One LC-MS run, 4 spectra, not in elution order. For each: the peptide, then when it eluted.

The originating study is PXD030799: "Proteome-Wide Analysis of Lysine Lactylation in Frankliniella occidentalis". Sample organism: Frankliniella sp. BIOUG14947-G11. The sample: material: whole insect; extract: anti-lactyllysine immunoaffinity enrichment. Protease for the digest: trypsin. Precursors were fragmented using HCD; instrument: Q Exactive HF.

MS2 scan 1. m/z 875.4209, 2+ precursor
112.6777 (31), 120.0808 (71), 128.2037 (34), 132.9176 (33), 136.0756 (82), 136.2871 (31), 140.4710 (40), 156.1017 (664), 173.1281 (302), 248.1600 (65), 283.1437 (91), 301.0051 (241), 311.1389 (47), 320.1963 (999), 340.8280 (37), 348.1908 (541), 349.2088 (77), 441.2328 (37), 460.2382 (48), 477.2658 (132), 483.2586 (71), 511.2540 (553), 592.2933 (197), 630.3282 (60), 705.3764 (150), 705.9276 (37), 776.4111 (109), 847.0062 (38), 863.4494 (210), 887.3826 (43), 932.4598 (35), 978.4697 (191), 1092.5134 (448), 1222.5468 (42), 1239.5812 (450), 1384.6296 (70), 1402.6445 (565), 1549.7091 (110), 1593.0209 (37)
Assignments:
y2 248.1600
y3 349.2088
y4 477.2658
y5 592.2933
y6 705.3764
y7 776.4111
y8 863.4494
y9 978.4697
y10 1092.5134
y11 1239.5812
y12 1402.6445
y13 1549.7091
b2 348.1908
b3 511.2540
b6 887.3826
y4-NH3 460.2382
y11-NH3 1222.5468
a1 173.1281
a2 320.1963
a3 483.2586
FY-CO internal 283.1437
FY internal 311.1389
imm. F 120.0808
imm. Y 136.0756
Candidate sequences:
- K[+72.0211]FYFNDSAIDQTTK, 90%
Eluted at 49.3 min

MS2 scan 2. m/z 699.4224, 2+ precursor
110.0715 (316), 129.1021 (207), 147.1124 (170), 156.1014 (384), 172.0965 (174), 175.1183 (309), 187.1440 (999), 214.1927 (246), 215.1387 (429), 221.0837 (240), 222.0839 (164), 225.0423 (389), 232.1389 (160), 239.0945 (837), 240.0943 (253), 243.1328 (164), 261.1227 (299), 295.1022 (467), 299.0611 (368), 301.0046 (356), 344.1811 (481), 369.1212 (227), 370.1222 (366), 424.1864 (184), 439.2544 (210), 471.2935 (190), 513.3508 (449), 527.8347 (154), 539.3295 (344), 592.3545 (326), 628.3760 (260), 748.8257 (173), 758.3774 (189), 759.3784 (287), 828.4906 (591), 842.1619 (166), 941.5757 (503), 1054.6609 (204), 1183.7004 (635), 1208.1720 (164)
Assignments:
y1 175.1183
y4 513.3508
y5 628.3760
y6 828.4906
y7 941.5757
y7++ 471.2935
y8 1054.6609
y8++ 527.8347
y9 1183.7004
y9++ 592.3545
b2 215.1387
b3 344.1811
b4-H2O 439.2544
a2 187.1440
IE internal 243.1328
Candidate sequences:
- TIELLK[+72.0211]DPIKR, 90%
Eluted at 44.4 min

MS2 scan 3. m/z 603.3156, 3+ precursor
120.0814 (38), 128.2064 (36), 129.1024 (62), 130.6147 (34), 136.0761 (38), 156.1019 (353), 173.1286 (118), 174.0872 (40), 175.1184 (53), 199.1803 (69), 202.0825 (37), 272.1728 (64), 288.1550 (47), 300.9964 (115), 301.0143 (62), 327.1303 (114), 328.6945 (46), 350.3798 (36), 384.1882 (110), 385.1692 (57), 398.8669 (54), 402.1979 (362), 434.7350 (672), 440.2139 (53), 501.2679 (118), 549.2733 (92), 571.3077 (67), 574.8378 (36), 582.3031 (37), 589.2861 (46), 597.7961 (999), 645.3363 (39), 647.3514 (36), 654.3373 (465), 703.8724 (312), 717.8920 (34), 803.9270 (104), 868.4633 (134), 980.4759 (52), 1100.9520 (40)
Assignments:
y1 175.1184
y2 272.1728
y5++ 328.6945
y7 868.4633
y7++ 434.7350
y10++ 549.2733
y11++ 597.7961
y12++ 654.3373
y13++ 703.8724
y14++ 803.9270
b2 202.0825
b3 402.1979
b4 501.2679
y11-NH3++ 589.2861
y12-H2O++ 645.3363
b3-H2O 384.1882
b3-NH3 385.1692
a2 174.0872
SK[+72.0211] internal 288.1550
PGGD internal 327.1303
Candidate sequences:
- NSK[+72.0211]VLPGGDPDVERPR, 90%
Eluted at 31.3 min

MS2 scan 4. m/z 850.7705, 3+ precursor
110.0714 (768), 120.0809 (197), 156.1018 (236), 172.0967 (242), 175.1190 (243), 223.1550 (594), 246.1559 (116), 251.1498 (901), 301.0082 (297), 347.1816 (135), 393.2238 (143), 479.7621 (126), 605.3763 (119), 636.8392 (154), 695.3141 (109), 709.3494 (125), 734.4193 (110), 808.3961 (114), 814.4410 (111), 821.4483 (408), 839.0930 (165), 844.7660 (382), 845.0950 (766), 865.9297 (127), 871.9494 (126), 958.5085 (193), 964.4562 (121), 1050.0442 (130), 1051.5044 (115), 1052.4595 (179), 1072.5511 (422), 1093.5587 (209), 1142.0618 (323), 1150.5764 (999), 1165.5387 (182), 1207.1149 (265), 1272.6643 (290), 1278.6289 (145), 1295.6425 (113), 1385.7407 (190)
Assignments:
y1 175.1190
y2 246.1559
y3 393.2238
y5 605.3763
y6 734.4193
y7 821.4483
y8 958.5085
y8++ 479.7621
y9 1072.5511
y10 1272.6643
y10++ 636.8392
y11 1385.7407
y13++ 814.4410
y14++ 871.9494
y17++ 1050.0442
y18++ 1093.5587
y19++ 1150.5764
y20++ 1207.1149
b2 251.1498
b6 695.3141
b7 808.3961
b9 1052.4595
b10 1165.5387
b11 1278.6289
y19-NH3++ 1142.0618
b3-H2O 347.1816
b16-H2O++ 964.4562
a2 223.1550
parent-H2O+++ 844.7660
parent-NH3+++ 845.0950
imm. H 110.0714
imm. F 120.0809
Candidate sequences:
- HLNSDQLDEILK[+72.0211]NHSEIVFAR, 90%
Eluted at 57.2 min